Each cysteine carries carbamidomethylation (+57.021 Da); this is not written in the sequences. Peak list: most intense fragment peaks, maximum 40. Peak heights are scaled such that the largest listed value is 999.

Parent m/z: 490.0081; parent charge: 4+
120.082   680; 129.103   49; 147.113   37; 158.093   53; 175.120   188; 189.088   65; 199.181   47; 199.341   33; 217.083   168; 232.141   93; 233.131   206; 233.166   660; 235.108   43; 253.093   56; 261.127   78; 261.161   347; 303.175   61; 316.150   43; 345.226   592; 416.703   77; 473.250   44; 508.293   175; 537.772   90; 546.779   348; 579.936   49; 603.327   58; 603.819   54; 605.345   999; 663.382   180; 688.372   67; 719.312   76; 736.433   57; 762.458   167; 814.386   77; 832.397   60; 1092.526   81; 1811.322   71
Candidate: LFILDHHDTLM(+15.99)PYLGR, firm
Mods: oxidation on M11
Monoisotopic mass: 1955.9928 Da
Share of listed intensity explained: 79%
Backbone bonds with an ion: 8 of 15
Observed mass: 1956.003 Da
Peak assignments:
120.082   680 (imm(F)); 129.103   49 (?); 147.113   37 (?); 158.093   53 (y1-NH3); 175.120   188 (y1); 189.088   65 (internal-DT-CO); 199.181   47 (?); 199.341   33 (?); 217.083   168 (internal-DT); 232.141   93 (y2); 233.131   206 (internal-LM(+15.99)-CO); 233.166   660 (a2); 235.108   43 (?); 253.093   56 (internal-DH); 261.127   78 (internal-LM(+15.99)); 261.161   347 (b2); 303.175   61 (y5²⁺); 316.150   43 (?); 345.226   592 (y3); 416.703   77 (?); 473.250   44 (?); 508.293   175 (y4); 537.772   90 (b9-H2O²⁺); 546.779   348 (b9²⁺); 579.936   49 (?); 603.327   58 (b10²⁺); 603.819   54 (?); 605.345   999 (y5); 663.382   180 (?); 688.372   67 (?); 719.312   76 (?); 736.433   57 (?); 762.458   167 (?); 814.386   77 (?); 832.397   60 (?); 1092.526   81 (?); 1811.322   71 (?)

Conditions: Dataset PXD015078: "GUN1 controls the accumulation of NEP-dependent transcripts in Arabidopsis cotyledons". The sample is from Arabidopsis thaliana. Recorded for this sample: strain: Col-0; genotype: wild type; material: seedlings (cotyledons); treatment: lincomycin; time: 6 days after sowing; extract: soluble protein fraction. The protease used was trypsin. Mass spectrometer used: Q Exactive.